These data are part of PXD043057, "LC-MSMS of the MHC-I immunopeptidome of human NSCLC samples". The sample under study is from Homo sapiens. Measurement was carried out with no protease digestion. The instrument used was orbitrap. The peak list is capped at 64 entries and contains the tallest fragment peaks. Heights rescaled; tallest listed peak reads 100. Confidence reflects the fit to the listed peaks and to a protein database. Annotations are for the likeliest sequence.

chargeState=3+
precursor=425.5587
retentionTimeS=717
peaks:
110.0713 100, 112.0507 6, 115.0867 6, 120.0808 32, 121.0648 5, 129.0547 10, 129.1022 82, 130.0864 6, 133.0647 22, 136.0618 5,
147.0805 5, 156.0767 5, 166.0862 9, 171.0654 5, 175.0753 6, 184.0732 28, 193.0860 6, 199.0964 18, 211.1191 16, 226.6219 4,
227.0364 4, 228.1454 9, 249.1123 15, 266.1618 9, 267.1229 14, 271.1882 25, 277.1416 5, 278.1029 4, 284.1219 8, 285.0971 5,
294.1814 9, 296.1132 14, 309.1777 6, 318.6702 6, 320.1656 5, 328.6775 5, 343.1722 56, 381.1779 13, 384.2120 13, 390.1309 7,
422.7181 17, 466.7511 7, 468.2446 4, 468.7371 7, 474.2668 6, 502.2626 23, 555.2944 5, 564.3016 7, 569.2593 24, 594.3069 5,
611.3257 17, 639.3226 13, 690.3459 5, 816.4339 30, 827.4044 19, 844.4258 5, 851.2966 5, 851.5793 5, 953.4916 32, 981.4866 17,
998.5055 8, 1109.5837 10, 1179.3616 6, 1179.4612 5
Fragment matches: immonium H at 110.0713, immonium F at 120.0808, y1 at 166.0862, b2-NH3 at 211.1191, b2 at 228.1454, y2 at 294.1814, b5²⁺ at 318.6702, b3 at 343.1722, b7²⁺ at 422.7181, y7²⁺ at 466.7511, int(HRAH) at 502.2626, b9²⁺ at 555.2944, b6-NH3 at 690.3459, a7 at 816.4339, b7-NH3 at 827.4044, b7 at 844.4258, a8 at 953.4916, b8 at 981.4866, b9 at 1109.5837
Suggested sequence: ARDHRAHHKF
Confidence: 0.99
Alternatives: none found
Mods: none
Elemental formula: C55H83N23O13
Monoisotopic mass: 1273.6541 Da
Mass error: +0.2 ppm
Bond coverage: 6 of 9
From protein: Stearoyl-CoA desaturase (SCD, O00767)
Location: 154-163
Protein's organism: Homo sapiens
Neutral mass: 1273.654 Da